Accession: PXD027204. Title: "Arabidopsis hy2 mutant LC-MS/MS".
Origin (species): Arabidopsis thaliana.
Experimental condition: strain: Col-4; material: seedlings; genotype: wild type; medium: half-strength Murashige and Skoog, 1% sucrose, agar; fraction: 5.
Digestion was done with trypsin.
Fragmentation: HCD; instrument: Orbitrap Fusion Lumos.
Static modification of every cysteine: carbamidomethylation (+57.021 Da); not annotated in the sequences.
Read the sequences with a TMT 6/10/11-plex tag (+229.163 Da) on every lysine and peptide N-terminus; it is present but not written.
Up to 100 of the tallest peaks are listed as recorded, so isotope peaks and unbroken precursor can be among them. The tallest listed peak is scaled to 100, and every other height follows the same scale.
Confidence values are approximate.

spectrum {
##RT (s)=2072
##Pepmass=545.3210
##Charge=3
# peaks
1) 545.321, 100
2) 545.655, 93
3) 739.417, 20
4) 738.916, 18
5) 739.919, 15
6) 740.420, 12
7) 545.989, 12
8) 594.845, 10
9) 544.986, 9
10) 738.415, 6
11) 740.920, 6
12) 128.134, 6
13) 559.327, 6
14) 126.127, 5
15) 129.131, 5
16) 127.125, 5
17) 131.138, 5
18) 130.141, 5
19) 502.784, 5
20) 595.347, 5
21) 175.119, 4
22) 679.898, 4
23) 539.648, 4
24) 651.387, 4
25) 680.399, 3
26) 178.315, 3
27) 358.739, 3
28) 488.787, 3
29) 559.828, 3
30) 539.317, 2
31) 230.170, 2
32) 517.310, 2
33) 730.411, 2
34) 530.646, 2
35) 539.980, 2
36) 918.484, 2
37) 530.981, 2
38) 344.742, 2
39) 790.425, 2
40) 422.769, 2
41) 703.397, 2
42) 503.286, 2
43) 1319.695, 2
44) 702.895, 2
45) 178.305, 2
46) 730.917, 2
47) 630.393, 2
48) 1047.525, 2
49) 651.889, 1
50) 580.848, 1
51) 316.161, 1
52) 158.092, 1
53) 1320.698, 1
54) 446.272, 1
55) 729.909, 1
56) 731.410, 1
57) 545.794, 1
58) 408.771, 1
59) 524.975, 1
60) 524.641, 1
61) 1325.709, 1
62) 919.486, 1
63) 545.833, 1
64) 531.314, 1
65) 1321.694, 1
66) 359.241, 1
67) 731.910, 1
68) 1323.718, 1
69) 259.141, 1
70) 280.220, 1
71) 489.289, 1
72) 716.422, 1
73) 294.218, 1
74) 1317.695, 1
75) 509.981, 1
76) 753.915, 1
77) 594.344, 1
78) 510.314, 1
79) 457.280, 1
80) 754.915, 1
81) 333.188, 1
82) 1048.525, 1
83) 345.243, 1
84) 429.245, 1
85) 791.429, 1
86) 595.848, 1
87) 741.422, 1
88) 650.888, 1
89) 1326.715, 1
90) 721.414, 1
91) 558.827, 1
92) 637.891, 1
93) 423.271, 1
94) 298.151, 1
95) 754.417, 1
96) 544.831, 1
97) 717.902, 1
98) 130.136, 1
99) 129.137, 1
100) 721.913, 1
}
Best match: KEQCLALGTR
Match probability: 99%
Not ruled out: n/a
Modifications: only the fixed ones
Molecular formula: C64[13C]8H126N18[15N]2O20S
Theoretical neutral mass: 1632.9387 Da
Precursor mass error: +1.5 ppm
Share of listed intensity explained: 70%
Backbone bonds with an ion: 9 of 9
Assigned peaks: 126.127 (tag reporter), 127.125 (tag reporter), 128.134 (tag reporter), 129.131 (tag reporter), 129.137 (tag reporter), 130.136 (tag reporter), 130.141 (tag reporter), 131.138 (tag reporter), 158.092 (y1-NH3), 175.119 (y1), 230.170 (tag ion), 259.141 (y2-NH3), 294.218 (b1++), 316.161 (y3-NH3), 333.188 (y3), 358.739 (b2++), 359.241 (b2++ isotope), 422.769 (b3++), 423.271 (b3++ isotope), 429.245 (y4-NH3), 446.272 (y4), 502.784 (b4++), 503.286 (b4++ isotope), 517.310 (y5), 539.317 (prec-H2O+++), 539.648 (prec-NH3+++), 539.980 (prec-NH3+++ isotope), 545.321 (prec+++), 545.655 (prec+++ isotope), 545.989 (prec+++ 2nd isotope), 559.327 (b5++), 559.828 (b5++ isotope), 594.845 (b6++), 595.347 (b6++ isotope), 595.848 (b6++ 2nd isotope), 630.393 (y6), 651.387 (b7++), 651.889 (b7++ isotope), 679.898 (b8++), 680.399 (b8++ isotope), 721.414 (b9-H2O++), 721.913 (b9-H2O++ isotope), 790.425 (y7), 791.429 (y7 isotope), 918.484 (y8), 919.486 (y8 isotope), 1047.525 (y9), 1048.525 (y9 isotope)